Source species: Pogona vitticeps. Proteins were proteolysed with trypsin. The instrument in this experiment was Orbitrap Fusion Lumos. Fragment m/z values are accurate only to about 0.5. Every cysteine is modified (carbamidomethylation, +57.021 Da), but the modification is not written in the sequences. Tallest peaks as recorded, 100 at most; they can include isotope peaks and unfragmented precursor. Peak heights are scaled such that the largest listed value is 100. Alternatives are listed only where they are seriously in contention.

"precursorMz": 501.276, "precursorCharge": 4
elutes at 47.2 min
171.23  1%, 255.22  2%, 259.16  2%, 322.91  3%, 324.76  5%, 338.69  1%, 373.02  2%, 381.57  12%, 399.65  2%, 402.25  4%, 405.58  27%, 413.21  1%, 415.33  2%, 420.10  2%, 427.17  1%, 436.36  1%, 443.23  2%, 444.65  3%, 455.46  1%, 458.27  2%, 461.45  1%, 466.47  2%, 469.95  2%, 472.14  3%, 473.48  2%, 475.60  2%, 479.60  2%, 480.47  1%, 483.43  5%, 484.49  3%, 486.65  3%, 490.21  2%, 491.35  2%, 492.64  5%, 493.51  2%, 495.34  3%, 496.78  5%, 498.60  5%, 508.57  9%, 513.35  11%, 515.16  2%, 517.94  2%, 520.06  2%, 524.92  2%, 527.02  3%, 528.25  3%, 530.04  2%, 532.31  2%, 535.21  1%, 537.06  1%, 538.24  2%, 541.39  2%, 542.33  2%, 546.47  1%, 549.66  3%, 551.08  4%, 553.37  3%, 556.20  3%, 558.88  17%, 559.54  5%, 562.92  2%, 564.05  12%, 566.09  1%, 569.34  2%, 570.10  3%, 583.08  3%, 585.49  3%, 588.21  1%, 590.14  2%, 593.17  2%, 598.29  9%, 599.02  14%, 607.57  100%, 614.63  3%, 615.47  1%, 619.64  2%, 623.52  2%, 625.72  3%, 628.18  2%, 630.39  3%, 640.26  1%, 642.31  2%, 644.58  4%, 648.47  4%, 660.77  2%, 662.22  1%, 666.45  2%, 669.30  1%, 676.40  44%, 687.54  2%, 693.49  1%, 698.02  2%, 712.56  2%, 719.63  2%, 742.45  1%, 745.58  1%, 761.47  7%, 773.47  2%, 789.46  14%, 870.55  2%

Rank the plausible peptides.
IARGDYIPTQQDVLRTR, secure

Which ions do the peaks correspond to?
{"607.57": "y_10++", "676.40": "b_6", "405.58": "y_10+++", "789.46": "b_7", "513.35": "b_5", "598.29": "y_10-H2O++", "508.57": "y_8++", "644.58": "y_5", "495.34": "b_5-H2O"}